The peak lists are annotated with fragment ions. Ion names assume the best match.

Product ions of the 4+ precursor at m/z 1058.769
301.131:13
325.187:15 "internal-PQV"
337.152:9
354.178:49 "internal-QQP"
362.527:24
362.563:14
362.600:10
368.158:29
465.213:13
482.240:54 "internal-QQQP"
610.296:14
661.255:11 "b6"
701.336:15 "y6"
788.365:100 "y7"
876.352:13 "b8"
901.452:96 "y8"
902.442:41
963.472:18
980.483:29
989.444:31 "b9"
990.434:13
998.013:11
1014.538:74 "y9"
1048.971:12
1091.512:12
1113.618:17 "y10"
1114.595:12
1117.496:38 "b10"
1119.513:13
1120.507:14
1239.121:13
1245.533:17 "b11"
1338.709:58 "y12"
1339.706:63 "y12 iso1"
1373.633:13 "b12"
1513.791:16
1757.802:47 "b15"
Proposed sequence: HGSTN(deam)YSQLQQQQQQPQQQPQQQSSPQVIISNNNSPR
Confidence in the match: likely
Close rivals: HGSTNYSQ(deam)LQQQQQQPQQQPQQQSSPQVIISNNNSPR - long shot
Observed mass: 4231.047 Da

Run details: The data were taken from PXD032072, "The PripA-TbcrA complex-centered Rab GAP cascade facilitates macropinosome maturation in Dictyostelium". Source species: Dictyostelium discoideum. The study identifies the PripA-TbcrA complex acting as a Rab GAP cascade during macropinosome maturation in Dictyostelium. Proteins bound to PripA-GFP were pulled down with anti-GFP beads, separated by SDS-PAGE, and each lane was cut into three slices for LC-MS/MS. Peptides were generated by digestion with trypsin. Spectra were acquired by HCD fragmentation; the instrument was Q Exactive.